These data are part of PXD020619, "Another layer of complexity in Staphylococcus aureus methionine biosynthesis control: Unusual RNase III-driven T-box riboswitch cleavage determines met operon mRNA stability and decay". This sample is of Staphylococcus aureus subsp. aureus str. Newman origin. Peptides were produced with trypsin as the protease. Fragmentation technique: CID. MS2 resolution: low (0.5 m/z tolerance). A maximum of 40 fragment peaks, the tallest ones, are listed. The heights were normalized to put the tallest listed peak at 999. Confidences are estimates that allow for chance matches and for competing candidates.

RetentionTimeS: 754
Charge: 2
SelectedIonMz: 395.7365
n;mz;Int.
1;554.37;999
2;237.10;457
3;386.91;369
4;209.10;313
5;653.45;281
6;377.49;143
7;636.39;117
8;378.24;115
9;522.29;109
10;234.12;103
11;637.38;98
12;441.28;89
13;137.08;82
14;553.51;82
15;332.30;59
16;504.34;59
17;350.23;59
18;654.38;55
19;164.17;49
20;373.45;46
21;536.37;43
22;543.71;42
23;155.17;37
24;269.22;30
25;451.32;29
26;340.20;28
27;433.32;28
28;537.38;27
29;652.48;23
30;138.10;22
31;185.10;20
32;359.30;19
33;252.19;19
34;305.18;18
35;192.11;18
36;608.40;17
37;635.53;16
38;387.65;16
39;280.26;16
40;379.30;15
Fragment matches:
137.08: y1-H2O
155.17: y1
209.10: a2
237.10: b2
269.22: y2
332.30: b3-H2O
340.20: y3
350.23: b3
386.91: prec-H2O²⁺
433.32: b4-H2O
441.28: y4
451.32: b4
504.34: b5-H2O
522.29: b5
536.37: y5-H2O
554.37: y5
636.39: b6
653.45: y6
654.38: y6 iso1
Likeliest peptide: HVITANK(+8.01) - 99%
Formula: C28[13C]6H59N9[15N]2O10
Precursor mass error: -0.5 ppm
Matched intensity: 78%
Source protein: Homoserine dehydrogenase (metL, A0A0H3K8E1)